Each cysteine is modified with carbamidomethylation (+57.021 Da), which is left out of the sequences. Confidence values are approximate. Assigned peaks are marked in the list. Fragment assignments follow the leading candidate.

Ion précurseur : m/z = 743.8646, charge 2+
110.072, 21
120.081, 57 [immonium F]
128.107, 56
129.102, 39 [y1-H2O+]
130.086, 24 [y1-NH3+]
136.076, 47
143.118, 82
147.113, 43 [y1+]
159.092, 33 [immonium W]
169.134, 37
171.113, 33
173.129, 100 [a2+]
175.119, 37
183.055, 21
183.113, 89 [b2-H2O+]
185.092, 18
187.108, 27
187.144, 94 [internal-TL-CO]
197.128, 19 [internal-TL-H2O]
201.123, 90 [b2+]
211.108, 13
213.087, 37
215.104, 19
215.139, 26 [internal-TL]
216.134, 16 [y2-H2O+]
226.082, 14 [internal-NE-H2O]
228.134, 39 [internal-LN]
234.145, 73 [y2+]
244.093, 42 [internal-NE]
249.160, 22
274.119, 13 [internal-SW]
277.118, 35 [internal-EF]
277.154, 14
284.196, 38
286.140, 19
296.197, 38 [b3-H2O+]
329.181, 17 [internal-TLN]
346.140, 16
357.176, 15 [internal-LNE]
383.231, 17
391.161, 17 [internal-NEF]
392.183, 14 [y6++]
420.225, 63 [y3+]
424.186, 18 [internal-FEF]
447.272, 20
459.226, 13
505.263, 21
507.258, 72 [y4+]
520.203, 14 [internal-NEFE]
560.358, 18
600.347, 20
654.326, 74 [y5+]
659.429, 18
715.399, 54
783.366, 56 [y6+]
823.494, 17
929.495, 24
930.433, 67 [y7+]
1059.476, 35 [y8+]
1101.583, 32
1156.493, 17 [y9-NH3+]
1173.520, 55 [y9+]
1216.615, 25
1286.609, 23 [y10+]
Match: VTLNEFEFSWSK, probability 99%
Modified residues: none
Formula: C70H99N15O21
Calculated mass: 1485.7140 Da
Share of listed intensity explained: 63%
Cleavages seen: 10 of 11
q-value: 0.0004
Neutral mass: 1485.715 Da

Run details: Species listed for the study: Spodoptera frugiperda and Trichoplusia ni. Experimental condition: strain: Sf21; material: cells; extract: tryptic peptides, high pH reversed-phase prefractionated; method: MaxQuant Andromeda peak list, HCD FTMS. Peptides were generated by digestion with trypsin. The software merged each recognised isotope cluster into one peak at charge 1.